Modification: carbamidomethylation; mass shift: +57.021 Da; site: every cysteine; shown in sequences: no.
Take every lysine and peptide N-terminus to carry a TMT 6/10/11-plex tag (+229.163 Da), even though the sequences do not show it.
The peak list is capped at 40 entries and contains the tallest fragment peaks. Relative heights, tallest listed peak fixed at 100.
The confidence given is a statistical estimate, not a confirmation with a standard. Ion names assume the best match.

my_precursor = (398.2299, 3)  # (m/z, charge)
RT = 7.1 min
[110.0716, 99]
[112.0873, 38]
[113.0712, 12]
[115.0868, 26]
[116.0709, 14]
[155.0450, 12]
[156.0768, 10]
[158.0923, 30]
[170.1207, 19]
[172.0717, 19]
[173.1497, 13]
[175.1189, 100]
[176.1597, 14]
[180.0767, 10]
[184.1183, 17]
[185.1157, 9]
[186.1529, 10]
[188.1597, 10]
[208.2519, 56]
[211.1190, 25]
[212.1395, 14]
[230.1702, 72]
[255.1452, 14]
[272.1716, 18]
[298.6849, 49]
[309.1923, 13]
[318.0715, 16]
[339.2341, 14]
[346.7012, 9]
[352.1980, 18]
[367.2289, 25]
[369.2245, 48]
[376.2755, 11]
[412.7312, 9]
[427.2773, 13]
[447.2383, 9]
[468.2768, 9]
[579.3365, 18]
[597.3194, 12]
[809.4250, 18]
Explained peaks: 110.0716 is H immonium, 112.0873 is R-NH3 immonium, 158.0923 is y1-NH3, 175.1189 is y1, 184.1183 is b1++, 185.1157 is y3++, 230.1702 is tag ion, 255.1452 is y2-NH3, 272.1716 is y2, 298.6849 is y5++, 339.2341 is a1, 352.1980 is y3-NH3, 367.2289 is b1, 369.2245 is y3, 412.7312 is b5++, 468.2768 is b2, 579.3365 is y5-NH3, 597.3194 is b3, 809.4250 is y7-NH3
Hits:
* HTEARPPR 99%
Chemical formula: C48[13C]4H86N17[15N]O14; Share of listed intensity explained: 65%; Bond coverage: 6 of 7; From protein: Coronin-7 (CORO7, P57737); Order not fixed by the main ion series: A4-R5

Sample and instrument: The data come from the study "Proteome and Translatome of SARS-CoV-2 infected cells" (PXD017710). The biological source of the sample is Homo sapiens. Sample conditions: run type: fraction series; material: cells; fraction: 3. Protease used: trypsin. Recorded with HCD fragmentation (instrument: Q Exactive HF).